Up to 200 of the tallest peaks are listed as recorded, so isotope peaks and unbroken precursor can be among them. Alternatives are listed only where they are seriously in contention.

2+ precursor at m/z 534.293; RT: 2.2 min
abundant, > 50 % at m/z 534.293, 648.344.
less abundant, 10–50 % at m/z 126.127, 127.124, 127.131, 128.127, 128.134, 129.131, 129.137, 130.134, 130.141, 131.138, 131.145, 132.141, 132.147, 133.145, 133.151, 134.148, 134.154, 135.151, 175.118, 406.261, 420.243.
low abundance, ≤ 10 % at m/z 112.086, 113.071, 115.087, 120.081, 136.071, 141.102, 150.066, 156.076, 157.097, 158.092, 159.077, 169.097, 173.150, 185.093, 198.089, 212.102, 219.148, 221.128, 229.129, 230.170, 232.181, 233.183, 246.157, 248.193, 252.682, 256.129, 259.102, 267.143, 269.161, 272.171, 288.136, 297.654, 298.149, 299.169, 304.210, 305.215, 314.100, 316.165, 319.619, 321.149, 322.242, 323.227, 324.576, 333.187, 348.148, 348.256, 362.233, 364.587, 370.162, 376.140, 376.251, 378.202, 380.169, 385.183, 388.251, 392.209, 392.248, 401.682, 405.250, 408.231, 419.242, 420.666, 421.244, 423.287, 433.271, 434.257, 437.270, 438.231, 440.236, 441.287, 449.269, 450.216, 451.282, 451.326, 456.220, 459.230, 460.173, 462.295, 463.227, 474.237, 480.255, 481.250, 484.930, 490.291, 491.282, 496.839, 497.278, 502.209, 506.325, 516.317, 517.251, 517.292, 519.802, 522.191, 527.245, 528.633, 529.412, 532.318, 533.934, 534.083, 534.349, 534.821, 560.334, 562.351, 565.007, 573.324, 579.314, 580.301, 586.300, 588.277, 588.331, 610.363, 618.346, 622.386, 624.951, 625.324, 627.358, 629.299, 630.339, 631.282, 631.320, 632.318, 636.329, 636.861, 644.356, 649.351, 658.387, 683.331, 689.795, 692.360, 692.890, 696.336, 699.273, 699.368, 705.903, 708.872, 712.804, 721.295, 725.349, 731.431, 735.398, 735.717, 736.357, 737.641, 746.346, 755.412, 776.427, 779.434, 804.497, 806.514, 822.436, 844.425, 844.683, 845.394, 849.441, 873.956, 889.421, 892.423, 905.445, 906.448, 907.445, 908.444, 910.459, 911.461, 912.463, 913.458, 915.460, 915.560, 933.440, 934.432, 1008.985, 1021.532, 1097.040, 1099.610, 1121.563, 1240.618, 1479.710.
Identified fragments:
y1 +R: 175.118
y2 +A: 246.157
y3 +S: 333.187
y4 +F: 480.255
y6 +PA: 648.344
b1 +[TMTpro]-D: 420.243
b2 +P: 517.292
b3 +A: 588.331
b4 +F: 735.398
b5 +S: 822.436
y1-NH3: 158.092
y2-NH3: 229.129
y3-NH3: 316.165
y4-NH3: 463.227
y5-H2O++: 267.143
y6-H2O: 630.339
y6-NH3: 631.320
a1: 392.248
a3: 560.334
precursor++: 534.293
PA-CO internal: 141.102
SA internal: 159.077
PA internal: 169.097
PAFSA internal: 474.237
R-NH3 immonium: 112.086
F immonium: 120.081
cleaved tag: 305.215
tag reporter: 126.127
tag reporter: 127.124
tag reporter: 127.131
tag reporter: 128.127
tag reporter: 128.134
tag reporter: 129.131
tag reporter: 129.137
tag reporter: 130.134
tag reporter: 130.141
tag reporter: 131.138
tag reporter: 131.145
tag reporter: 132.141
tag reporter: 132.147
tag reporter: 133.145
tag reporter: 133.151
tag reporter: 134.148
tag reporter: 134.154
tag reporter: 135.151
b1 isotope: 421.244
y6-NH3 isotope: 632.318
y6 isotope: 649.351
Best match: [TMTpro]-DPAFSAR
How sure: high, 95%
Molecular formula: C41[13C]7H75N11[15N]2O14; Monoisotopic mass: 1066.5732 Da; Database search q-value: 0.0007; Protein match: Multiple epidermal growth factor-like domains protein 8 (MEGF8, Q7Z7M0); Position in protein: 222-228; Order not shown by the fragments: none

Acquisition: The biological material was derived from Homo sapiens. Experimental condition: run type: fraction series; material: spinal cord tissue; extract: high-pH reversed-phase peptide fraction; fraction: 58. Digestion was done with trypsin. For these measurements the instrument was Orbitrap Astral and fragmentation was done by HCD.